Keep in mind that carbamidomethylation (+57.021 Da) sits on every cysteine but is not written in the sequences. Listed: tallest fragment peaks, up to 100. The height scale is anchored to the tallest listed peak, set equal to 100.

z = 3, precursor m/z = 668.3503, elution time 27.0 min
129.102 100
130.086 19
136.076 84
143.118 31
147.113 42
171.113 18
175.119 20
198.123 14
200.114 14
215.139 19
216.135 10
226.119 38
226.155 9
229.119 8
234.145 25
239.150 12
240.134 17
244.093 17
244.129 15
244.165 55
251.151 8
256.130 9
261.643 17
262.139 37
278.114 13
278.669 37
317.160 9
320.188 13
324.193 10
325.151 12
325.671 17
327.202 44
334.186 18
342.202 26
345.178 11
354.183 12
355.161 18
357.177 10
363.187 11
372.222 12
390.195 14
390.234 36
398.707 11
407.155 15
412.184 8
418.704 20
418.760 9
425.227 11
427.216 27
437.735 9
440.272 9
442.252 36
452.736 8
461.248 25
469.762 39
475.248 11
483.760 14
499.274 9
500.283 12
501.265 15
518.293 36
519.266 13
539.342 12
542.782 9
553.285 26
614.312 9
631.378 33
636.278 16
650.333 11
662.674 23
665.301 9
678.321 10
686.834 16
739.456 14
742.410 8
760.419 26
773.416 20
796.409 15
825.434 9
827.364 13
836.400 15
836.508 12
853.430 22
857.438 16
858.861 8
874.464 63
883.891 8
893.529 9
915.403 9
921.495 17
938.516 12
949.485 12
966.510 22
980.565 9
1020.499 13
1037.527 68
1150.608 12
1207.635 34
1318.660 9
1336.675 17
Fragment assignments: 147.113: y1 | 262.139: y2 | 390.234: y3 | 518.293: y4 | 631.378: y5 | 760.419: y6 | 874.464: y7 | 437.735: y7^2+ | 1037.527: y8 | 519.266: y8^2+ | 1150.608: y9 | 1207.635: y10 | 1336.675: y11 | 200.114: b1 | 442.252: b3 | 334.186: b5^2+ | 796.409: b6 | 398.707: b6^2+ | 853.430: b7 | 427.216: b7^2+ | 966.510: b8 | 483.760: b8^2+ | 686.834: b11^2+ | 129.102: y1-18 | 130.086: y1-17 | 244.129: y2-18 | 372.222: y3-18 | 500.283: y4-18 | 501.265: y4-17 | 742.410: y6-18 | 857.438: y7-17 | 1020.499: y8-17 | 1318.660: y11-18 | 425.227: b3-17 | 261.643: b4-17^2+ | 650.333: b5-17 | 325.671: b5-17^2+ | 390.195: b6-17^2+ | 836.400: b7-17 | 418.704: b7-17^2+ | 949.485: b8-17 | 475.248: b8-17^2+ | 678.321: b11-17^2+ | 825.434: a7 | 938.516: a8 | 662.674: precursor-17^3+ | 143.118: internal GL-28 | 171.113: internal GL | 198.123: internal PQ-28 | 226.119: internal PQ | 244.093: internal NE | 278.114: internal YN | 355.161: internal PQE | 357.177: internal NEL | 407.155: internal YNE | 412.184: internal PQEG | 136.076: imm Y
Leading candidate: [Carbamyl]-RKNPQEGLYNELQKDK, 0.99
Mods: carbamylation on the N-terminus
Chemical formula: C85H139N27O29
Theoretical neutral mass: 2002.0232 Da
Matched intensity: 65%
Bond coverage: 13 of 15

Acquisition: Sample: Homo sapiens. Experimental condition: clinical group: histologically normal; time: adult; material: natural killer cells; extract: basic reversed-phase peptide fractionation; method: basic reversed-phase fractionation, LTQ Orbitrap Elite; fraction: 21. Digestion enzyme: trypsin. Spectra were acquired by HCD fragmentation.